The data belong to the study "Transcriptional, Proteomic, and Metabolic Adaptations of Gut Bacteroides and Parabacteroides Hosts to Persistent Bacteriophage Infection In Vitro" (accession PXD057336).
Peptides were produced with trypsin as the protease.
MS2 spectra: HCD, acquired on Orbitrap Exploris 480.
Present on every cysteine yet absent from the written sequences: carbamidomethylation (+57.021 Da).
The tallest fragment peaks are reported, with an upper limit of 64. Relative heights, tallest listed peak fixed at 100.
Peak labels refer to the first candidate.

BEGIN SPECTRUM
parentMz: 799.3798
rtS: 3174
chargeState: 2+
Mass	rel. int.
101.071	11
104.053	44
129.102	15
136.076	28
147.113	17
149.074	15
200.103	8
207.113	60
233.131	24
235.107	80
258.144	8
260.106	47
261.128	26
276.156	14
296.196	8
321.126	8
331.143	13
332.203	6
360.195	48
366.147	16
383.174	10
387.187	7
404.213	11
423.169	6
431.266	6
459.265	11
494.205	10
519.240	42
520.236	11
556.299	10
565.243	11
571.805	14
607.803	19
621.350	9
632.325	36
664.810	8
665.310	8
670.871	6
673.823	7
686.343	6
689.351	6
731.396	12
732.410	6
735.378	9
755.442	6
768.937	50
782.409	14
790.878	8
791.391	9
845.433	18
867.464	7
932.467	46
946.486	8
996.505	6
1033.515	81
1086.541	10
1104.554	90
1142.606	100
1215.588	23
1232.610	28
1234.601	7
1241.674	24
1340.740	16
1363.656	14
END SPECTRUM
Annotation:
  147.113 y(1) +K
  276.156 y(2) +E
  404.213 y(3) +Q
  519.240 y(4) +D
  632.325 y(5) +I
  731.396 y(6) +V
  845.433 y(7) +N
  932.467 y(8) +S
  1033.515 y(9) +T
  1104.554 y(10) +A
  1232.610 y(11) +Q
  1363.656 y(12) +M
  235.107 b(2) +AY
  366.147 b(3) +M
  494.205 b(4) +Q
  565.243 b(5) +A
  129.102 y(1)-H2O
  258.144 y(2)-H2O
  387.187 y(3)-NH3
  1086.541 y(10)-H2O
  1215.588 y(11)-NH3
  607.803 y(11)-H2O++
  207.113 a(2)
  200.103 int QA
  260.106 int MQ
  331.143 int MQA
  423.169 int YMQ
  101.071 imm(Q)
  104.053 imm(M)
  136.076 imm(Y)
Rank 1: AYMQATSNVIDQEK
Estimated probability: 99%
Molecular formula: C67H108N18O25S | Calculated monoisotopic mass: 1596.7454 Da | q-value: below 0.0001 | Neutral mass: 1596.745 Da | Order taken from the database: A1-Y2